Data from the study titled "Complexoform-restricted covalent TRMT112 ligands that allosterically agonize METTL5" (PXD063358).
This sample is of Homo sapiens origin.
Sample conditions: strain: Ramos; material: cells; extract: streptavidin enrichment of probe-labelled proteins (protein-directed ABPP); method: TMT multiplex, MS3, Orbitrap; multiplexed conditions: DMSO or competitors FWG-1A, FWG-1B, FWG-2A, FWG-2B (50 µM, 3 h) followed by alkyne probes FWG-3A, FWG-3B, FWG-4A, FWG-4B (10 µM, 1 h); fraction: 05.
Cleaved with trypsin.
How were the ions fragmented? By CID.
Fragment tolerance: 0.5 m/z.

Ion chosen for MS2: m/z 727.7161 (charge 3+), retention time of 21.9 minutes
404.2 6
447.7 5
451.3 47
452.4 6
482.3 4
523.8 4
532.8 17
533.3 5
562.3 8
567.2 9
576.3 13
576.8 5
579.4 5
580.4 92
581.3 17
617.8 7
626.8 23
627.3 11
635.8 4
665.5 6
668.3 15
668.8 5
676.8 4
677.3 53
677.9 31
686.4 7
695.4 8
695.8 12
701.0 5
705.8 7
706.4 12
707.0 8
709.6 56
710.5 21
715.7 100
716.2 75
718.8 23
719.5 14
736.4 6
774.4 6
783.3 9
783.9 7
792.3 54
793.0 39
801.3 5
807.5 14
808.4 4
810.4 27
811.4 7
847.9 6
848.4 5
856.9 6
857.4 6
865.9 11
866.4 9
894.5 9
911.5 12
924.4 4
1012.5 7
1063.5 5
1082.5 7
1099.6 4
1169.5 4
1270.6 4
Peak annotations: 451.3 is y1, 580.4 is y2, 810.4 is y4, 911.5 is y5, 1012.5 is y6, 1099.6 is y7, 665.5 is b4, 736.4 is b5, 807.5 is b6, 894.5 is b7, 1169.5 is b10, 1270.6 is b11, 686.4 is b12²⁺, 865.9 is b15²⁺, 562.3 is y2-H2O, 482.3 is b8-H2O²⁺, 532.8 is b9-H2O²⁺, 626.8 is b11-H2O²⁺, 677.3 is b12-H2O²⁺, 792.3 is b14-H2O²⁺, 576.3 is b10-H2O²⁺ or b3-H2O, 452.4 is y1 iso1, 581.3 is y2 iso1, 808.4 is b6 iso1, 811.4 is y4 iso1
Proposed peptide: [TMTpro]-TSTAAASSTSTTTEEK[TMTpro]
ID confidence: 99%
Molecular formula: C77[13C]14H155N19[15N]4O37; Calculated monoisotopic mass: 2180.1305 Da; Intensity explained: 44%; Cleavages seen: 10 of 15; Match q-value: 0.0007; Protein's organism: Homo sapiens